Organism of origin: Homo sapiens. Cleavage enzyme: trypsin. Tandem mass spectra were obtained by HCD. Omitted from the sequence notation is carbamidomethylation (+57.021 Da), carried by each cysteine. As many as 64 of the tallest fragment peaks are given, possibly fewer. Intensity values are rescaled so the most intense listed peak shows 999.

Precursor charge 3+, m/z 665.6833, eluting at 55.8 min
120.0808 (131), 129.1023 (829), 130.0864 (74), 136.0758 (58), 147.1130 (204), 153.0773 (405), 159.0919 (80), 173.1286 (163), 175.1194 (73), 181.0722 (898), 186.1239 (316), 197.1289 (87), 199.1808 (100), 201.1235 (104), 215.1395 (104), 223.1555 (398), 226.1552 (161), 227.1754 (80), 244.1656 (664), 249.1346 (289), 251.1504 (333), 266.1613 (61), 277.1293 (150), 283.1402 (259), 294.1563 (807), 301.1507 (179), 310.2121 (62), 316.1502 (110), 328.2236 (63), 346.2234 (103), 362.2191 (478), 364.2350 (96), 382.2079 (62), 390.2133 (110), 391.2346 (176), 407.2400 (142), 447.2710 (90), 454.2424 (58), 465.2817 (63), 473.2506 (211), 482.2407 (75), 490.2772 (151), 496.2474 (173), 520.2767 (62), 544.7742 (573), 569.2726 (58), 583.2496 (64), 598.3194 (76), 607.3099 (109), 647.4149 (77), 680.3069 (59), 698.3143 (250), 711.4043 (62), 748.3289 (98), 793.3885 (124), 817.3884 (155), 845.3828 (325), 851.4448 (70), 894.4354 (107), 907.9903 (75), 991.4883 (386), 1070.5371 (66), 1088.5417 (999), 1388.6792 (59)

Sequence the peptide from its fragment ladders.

The neutral mass calculated from the precursor m/z 665.6833 and charge 3+ is 1994.028 Da.

y ladder, read from the C-terminal end, beginning with water plus a proton (19.018):
y1 147.1130: +128.0952 = K
y2 244.1656: +97.0526 = P
y3 391.2346: +147.0690 = F
y4 520.2767: +129.0421 = E
y5 607.3099: +87.0332 = S
y6 793.3885: +186.0786 = W
y7 894.4354: +101.0469 = T
y8 991.4883: +97.0529 = P
y9 1088.5417: +97.0534 = P
y ion 1388.6792: +300.1375 = possibly H + Y, or N + W (order not shown)
Remainder from the last y ion to MH+: 606.36 = a stretch of undetermined residues

b ions in order from the N-terminus, measured from a proton (1.007):
b1 181.0722: +180.0649 = H with the terminal +43.01
b2 294.1563: +113.0841 = L/I
b3 407.2400: +113.0837 = L/I

Between the cleavages of b 407.2400 and y 1388.6792, by the precursor mass: 200.12 = possibly L/I + S, or T + V (order not shown)

Result: [Carbamyl]-HLL<200.12><300.1375>PPTWSEFPK, incomplete where a mass is shown. Read L as L or I.

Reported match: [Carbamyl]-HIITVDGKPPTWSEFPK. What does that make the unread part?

200.12 Da is TV, whose residues add up to 200.116.
300.1375 Da is DGK, whose residues add up to 300.143.
The peptide's calculated mass is 1994.026 Da.

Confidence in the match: confident, 99%
What each peak is:
- imm(F), 120.0808
- y1-H2O, 129.1023
- y1-NH3, 130.0864
- y1, 147.1130
- a1, 153.0773
- imm(W), 159.0919
- internal TV-CO, 173.1286
- b1, 181.0722
- internal GK, 186.1239
- internal IT-H2O, 197.1289
- internal II-CO, 199.1808
- internal TV, 201.1235
- internal IT, 215.1395
- y2-H2O, 226.1552
- internal II, 227.1754
- y2, 244.1656
- a2, 266.1613
- b2, 294.1563
- internal DGK, 301.1507
- internal IIT-H2O, 310.2121
- internal TVD, 316.1502
- internal IIT, 328.2236
- y3, 391.2346
- b3, 407.2400
- internal PPTW, 482.2407
- b4-H2O, 490.2772
- y8 2+, 496.2474
- y4, 520.2767
- y9 2+, 544.7742
- internal PPTWS, 569.2726
- y5, 607.3099
- internal PPTWSE, 698.3143
- internal PTWSEF, 748.3289
- y6, 793.3885
- y15 2+, 851.4448
- y7, 894.4354
- y16 2+, 907.9903
- y8, 991.4883
- y9-H2O, 1070.5371
- y9, 1088.5417
- y12, 1388.6792